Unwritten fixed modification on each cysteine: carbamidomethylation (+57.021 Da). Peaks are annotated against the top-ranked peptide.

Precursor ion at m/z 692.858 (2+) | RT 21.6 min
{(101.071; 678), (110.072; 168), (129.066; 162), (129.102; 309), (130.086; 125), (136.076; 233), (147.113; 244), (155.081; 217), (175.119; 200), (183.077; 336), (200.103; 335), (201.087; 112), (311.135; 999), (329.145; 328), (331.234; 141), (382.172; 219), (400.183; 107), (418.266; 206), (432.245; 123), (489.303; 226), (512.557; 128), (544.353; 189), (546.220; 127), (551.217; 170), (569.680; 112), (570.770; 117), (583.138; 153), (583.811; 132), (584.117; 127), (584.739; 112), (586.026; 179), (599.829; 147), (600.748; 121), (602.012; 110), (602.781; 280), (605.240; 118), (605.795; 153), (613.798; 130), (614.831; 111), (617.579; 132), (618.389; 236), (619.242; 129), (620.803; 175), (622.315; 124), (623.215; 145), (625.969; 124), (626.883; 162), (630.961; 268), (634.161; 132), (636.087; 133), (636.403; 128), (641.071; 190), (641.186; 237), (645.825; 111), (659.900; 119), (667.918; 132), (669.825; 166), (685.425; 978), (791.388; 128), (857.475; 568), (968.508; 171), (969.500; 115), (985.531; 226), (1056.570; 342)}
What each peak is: 147.113 is y(1), 331.234 is y(3), 418.266 is y(4), 489.303 is y(5), 685.425 is y(7), 857.475 is y(9), 985.531 is y(10), 1056.570 is y(11), 201.087 is b(2), 329.145 is b(3), 400.183 is b(4), 129.102 is y(1)-H2O, 130.086 is y(1)-NH3, 968.508 is y(10)-NH3, 583.811 is y(12)-H2O^2+, 183.077 is b(2)-H2O, 311.135 is b(3)-H2O, 382.172 is b(4)-H2O, 200.103 is int AQ, 101.071 is imm(Q)
Interpretation: EAQAQGDPVASAIK
Probability correct: 99%
Modified residues: none | Formula: C58H97N17O22 | Explained intensity: 50% | Backbone bonds with an ion: 9 of 13 | Source protein: Ribosome quality control complex subunit NEMF (NEMF, O60524) | Position in protein: 384-397 | Species: Homo sapiens | Precursor neutral mass: 1383.701 Da

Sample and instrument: Organism: Homo sapiens. The protease used was trypsin. Spectra from Q Exactive HF, fragmentation method HCD.